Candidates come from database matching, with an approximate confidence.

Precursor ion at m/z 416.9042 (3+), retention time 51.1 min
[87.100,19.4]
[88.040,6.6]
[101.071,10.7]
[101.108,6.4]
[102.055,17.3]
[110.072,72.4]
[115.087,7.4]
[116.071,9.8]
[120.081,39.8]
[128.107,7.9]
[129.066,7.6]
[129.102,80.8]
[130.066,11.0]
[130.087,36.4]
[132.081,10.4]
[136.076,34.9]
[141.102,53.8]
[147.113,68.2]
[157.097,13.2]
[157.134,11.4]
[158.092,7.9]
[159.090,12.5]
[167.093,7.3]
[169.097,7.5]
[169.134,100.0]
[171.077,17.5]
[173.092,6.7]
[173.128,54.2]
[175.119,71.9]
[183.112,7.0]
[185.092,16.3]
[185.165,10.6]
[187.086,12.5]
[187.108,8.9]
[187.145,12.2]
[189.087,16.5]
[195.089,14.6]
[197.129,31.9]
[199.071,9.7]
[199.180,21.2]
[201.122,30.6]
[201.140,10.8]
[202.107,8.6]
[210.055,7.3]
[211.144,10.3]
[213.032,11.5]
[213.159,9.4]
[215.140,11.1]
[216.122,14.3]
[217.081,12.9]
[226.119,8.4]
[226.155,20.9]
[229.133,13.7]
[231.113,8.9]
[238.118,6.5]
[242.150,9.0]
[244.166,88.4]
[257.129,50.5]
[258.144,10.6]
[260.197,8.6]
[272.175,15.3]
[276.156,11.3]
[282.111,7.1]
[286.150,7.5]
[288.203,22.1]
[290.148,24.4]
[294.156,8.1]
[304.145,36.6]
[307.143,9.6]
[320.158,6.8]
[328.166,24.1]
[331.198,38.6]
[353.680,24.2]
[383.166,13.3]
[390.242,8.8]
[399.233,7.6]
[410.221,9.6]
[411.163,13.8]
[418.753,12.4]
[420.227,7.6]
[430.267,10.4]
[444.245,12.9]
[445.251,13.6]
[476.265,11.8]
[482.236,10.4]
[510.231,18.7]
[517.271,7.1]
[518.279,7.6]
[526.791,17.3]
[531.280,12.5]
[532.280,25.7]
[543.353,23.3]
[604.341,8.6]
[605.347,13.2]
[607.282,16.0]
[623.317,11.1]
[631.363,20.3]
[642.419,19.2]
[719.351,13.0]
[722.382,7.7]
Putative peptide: PVTDGHVLVSPK
Estimated confidence: confident
Modified residues: none
Formula: C56H93N15O17
Calculated mass: 1247.6874 Da
Precursor error: +2.7 ppm
Backbone bonds with an ion: 10 of 11
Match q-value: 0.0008
Protein: Nitrilase and fragile histidine triad fusion protein NitFhit (nft-1, O76463)
Residues whose order the peaks leave open: P1-V2
Peak assignments: D immonium 88.040; K immonium 101.108; H immonium 110.072; y1-H2O 129.102; y1-NH3 130.087; y1 147.113; y3-H2O 2+ 157.097; a2 169.134; b2 197.129; y2-H2O 226.155; y2 244.166; y5 2+ 272.175; int(GHV) 294.156; b6 2+ 304.145; y3 331.198; b7 2+ 353.680; y7 2+ 390.242; b8 2+ 410.221; int(TDGH) 411.163; y8 2+ 418.753; y4 430.267; y9 2+ 476.265; y10-NH3 2+ 518.279; y10 2+ 526.791; y5 543.353; b6 607.282; y6 642.419

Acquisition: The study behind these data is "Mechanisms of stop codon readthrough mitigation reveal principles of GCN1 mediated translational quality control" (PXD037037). Species in the dataset: Caenorhabditis elegans and Homo sapiens. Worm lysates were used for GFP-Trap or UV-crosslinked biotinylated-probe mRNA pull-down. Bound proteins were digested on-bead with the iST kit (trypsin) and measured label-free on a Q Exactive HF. The peptides result from digestion with trypsin. Instrument used: Q Exactive HF. Fragmentation used: HCD.